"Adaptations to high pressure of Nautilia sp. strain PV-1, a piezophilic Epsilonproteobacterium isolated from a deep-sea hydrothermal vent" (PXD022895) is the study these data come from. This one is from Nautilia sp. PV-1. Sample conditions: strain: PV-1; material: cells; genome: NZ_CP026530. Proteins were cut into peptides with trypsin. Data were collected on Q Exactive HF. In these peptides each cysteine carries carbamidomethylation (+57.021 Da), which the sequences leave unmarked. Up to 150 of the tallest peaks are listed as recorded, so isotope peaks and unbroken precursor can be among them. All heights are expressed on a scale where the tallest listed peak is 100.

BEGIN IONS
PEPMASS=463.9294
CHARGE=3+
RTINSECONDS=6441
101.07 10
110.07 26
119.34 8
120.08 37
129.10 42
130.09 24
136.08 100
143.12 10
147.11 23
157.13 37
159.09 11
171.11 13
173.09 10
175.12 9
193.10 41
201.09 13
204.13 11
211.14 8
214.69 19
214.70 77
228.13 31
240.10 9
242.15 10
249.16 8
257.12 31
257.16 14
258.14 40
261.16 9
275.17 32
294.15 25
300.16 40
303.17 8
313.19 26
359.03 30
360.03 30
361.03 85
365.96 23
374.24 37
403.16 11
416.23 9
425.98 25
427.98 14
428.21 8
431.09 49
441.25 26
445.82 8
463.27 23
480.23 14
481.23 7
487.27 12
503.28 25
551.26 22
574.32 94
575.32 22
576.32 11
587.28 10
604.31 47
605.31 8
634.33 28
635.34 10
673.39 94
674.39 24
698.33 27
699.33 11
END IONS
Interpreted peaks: 147.11: y1; 275.17: y2; 374.24: y3; 503.28: y4; 574.32: y5; 673.39: y6; 313.19: b3; 441.25: b4; 604.31: b5; 129.10: y1-H2O; 130.09: y1-NH3; 257.16: y2-H2O; 258.14: y2-NH3; 587.28: b5-NH3; 157.13: a2; 576.32: a5; 300.16: internal VAE; 428.21: internal AEVQ; 101.07: imm. Q; 136.08: imm. Y; 575.32: y5 M+1; 605.31: b5 M+1; 674.39: y6 M+1
Call: ALQQYIVAEVQK
Conf.: secure, 99%
Could also be: none found
Formula: C63H104N16O19
Calculated monoisotopic mass: 1388.7664 Da
Error: +0.0 ppm
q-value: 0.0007
Precursor neutral mass: 1388.766 Da
Order taken from the database: A1-Q3